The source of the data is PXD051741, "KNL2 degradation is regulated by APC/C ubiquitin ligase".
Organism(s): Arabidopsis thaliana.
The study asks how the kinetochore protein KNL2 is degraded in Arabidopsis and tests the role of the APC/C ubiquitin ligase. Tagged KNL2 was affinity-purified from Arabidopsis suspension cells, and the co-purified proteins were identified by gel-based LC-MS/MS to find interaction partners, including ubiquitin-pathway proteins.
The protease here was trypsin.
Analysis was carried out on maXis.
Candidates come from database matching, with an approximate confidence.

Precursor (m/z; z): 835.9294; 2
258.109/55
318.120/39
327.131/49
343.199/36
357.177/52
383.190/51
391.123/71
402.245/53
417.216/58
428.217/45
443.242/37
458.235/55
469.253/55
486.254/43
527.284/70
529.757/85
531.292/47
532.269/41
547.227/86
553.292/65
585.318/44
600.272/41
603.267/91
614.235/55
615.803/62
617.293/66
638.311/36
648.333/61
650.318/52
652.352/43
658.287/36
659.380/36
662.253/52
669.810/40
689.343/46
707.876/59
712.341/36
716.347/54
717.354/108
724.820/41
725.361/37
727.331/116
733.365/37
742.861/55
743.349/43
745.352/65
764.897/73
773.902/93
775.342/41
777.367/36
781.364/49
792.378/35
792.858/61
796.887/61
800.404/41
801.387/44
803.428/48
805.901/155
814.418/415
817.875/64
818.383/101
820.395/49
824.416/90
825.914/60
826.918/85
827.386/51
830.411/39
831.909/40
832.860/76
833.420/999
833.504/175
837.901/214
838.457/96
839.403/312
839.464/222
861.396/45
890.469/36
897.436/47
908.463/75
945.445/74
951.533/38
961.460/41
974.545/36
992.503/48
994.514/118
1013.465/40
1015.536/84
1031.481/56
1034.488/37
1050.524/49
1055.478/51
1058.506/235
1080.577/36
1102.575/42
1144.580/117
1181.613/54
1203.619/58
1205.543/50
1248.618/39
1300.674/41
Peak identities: [(258.109, "b3"), (428.217, "b5"), (527.284, "b6"), (603.267, "y5"), (638.311, "b7-H2O"), (652.352, "y6-CH4SO"), (716.347, "y6"), (743.349, "b8"), (764.897, "y14++"), (800.404, "y15++"), (826.918, "precursor-H2O++"), (951.533, "y9-CH4SO"), (1015.536, "y9"), (1080.577, "y10-CH4SO"), (1144.580, "y10"), (1300.674, "y12")]
Peptide call: AADLGVESIVIGM[Oxidation]SHR, probability 0.90
PTMs: oxidation on M13 | Formula: C70H119N21O24S | Matched intensity: 12% | Bonds covered: 10 of 15 | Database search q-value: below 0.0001 | Neutral mass: 1669.844 Da | Order not fixed by the main ion series: I9-V10, G12-R16